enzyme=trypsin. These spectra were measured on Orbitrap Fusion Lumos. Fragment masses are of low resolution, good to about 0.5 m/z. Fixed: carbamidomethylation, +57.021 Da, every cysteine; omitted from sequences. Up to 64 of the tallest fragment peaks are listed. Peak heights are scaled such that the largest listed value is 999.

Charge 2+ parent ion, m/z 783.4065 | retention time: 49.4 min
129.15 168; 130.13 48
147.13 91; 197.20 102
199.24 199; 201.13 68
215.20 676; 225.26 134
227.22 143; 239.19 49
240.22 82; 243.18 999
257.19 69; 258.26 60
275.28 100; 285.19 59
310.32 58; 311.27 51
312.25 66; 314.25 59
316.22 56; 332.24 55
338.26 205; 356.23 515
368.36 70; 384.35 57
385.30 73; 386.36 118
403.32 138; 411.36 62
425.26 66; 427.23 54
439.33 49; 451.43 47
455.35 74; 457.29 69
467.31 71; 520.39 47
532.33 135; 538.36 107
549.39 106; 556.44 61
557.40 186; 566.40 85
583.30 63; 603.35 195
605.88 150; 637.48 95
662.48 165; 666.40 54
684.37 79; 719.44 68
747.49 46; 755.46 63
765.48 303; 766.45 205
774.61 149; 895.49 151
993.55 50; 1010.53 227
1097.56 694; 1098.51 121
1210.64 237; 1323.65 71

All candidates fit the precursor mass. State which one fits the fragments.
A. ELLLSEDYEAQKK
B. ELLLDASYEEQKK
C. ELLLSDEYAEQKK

It is C, ELLLSDEYAEQKK. The b and y ion matches total 15 for A, 12 for B and 17 for C.

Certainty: almost certain
Fragment matches: 129.15 y1-H2O+, 147.13 y1+, 215.20 a2+, 225.26 b2-H2O+, 243.18 b2+, 257.19 y2-H2O+, 275.28 y2+, 338.26 b3-H2O+, 356.23 b3+, 385.30 y3-H2O+, 386.36 y3-NH3+, 403.32 y3+, 439.33 y7-H2O++, 451.43 b4-H2O+, 532.33 y4+, 538.36 b5-H2O+, 549.39 y9++, 556.44 b5+, 603.35 y5+, 605.88 y10++, 662.48 y11++, 766.45 y6+, 774.61 prec-H2O++, 895.49 y7+, 993.55 y8-NH3+, 1010.53 y8+, 1097.56 y9+, 1098.51 y9+ M+1, 1210.64 y10+, 1323.65 y11+